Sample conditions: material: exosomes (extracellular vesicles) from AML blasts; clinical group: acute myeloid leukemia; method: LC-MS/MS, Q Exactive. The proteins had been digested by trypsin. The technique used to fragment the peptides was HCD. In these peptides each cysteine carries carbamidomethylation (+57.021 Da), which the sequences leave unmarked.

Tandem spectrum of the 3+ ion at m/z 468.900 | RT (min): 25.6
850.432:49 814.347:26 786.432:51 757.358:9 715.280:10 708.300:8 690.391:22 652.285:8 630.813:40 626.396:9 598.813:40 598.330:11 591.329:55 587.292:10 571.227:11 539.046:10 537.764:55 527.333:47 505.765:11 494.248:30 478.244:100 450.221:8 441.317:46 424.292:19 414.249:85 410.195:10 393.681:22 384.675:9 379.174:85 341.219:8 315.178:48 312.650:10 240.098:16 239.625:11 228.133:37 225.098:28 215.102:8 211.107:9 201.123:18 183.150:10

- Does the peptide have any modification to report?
  Yes. The peptide carries the following: oxidation on M12.

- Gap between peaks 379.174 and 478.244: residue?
  Observed difference: 99.070. Matching residue: valine (V). Residue mass: 99.068.

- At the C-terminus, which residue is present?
  The residue is arginine (R).

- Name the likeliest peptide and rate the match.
  GSSVSHCVLVGM(ox)R [0.99]

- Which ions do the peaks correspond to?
  * 379.174 = y3
* 478.244 = y4
* 239.625 = y4^2+
* 591.329 = y5
* 690.391 = y6
* 850.432 = y7
* 494.248 = y8^2+
* 537.764 = y9^2+
* 587.292 = y10^2+
* 630.813 = y11^2+
* 715.280 = b7
* 814.347 = b8
* 315.178 = y3-64
* 527.333 = y5-64
* 626.396 = y6-64
* 786.432 = y7-64
* 505.765 = y9-64^2+
* 598.813 = y11-64^2+
* 225.098 = internal-SH

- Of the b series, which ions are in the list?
  b7 and b8.

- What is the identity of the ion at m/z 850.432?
  m/z: 850.432 | Ion: y7 | Description: the last 7 residues (CVLVGMR), charge 1+

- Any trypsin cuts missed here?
  There are none.

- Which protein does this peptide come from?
  Complement receptor type 1 (CR1, P17927), residues 1294 to 1306.